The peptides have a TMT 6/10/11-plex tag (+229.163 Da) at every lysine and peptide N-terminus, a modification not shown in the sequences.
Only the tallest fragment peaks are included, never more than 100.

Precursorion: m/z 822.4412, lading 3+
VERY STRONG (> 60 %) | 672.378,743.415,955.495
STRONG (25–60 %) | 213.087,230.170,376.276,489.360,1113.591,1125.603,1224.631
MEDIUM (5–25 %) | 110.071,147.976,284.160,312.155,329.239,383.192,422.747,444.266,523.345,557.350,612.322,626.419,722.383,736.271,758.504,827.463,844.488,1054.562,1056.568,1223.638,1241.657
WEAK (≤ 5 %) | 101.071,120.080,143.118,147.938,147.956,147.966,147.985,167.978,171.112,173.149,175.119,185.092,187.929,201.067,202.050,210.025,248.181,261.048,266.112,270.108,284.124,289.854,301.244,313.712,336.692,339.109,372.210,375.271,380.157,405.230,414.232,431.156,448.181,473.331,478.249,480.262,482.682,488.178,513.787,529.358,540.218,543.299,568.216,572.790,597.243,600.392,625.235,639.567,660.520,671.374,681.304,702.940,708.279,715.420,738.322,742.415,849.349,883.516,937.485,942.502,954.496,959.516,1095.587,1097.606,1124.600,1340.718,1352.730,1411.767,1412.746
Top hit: VDIDAPDVAVQGPDW(+31.99)HLK
Confidence: 0.90
Mods: dioxidation on W15 | Elemental formula: C105[13C]8H175N25[15N]2O34 | Calculated monoisotopic mass: 2464.3004 Da | Matched intensity: 82% | Backbone bonds with an ion: 16 of 17 | Residues whose order the peaks leave open: P6-D7
Fragment assignments:
ion	m/z
Q immonium	101.071
H immonium	110.071
VA-CO internal	143.118
VA internal	171.112
PD-CO internal	185.092
PD internal	213.087
cleaved tag	230.170
GPD internal	270.108
DAP internal	284.124
a1	301.244
PDV internal	312.155
y3++	313.712
b1	329.239
y1	376.276
APDV internal	383.192
y4-NH3++	414.232
y4++	422.747
PDW(+31.99) internal	431.156
b2	444.266
y5++	480.262
GPDW(+31.99) internal	488.178
y2	489.360
a3	529.358
b3	557.350
PDW(+31.99)H internal	568.216
y8-H2O++	612.322
y3	626.419
b4	672.378
PDW(+31.99)HL internal	681.304
a5	715.420
b5	743.415
y4-NH3	827.463
y4	844.488
b7-H2O	937.485
b7	955.495
y5	959.516
b8	1054.562
y6	1056.568
y7-H2O	1095.587
a9	1097.606
y7	1113.591
b9	1125.603
y8-H2O	1223.638
y8-NH3	1224.631
y8	1241.657
y9	1340.718
b11	1352.730
y10	1411.767

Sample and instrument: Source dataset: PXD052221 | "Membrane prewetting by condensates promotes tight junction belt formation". Taxon: Canis lupus familiaris. Sample conditions: strain: MDCK-II. The digestion used trypsin. Measurements were performed with Orbitrap Fusion Lumos as the instrument.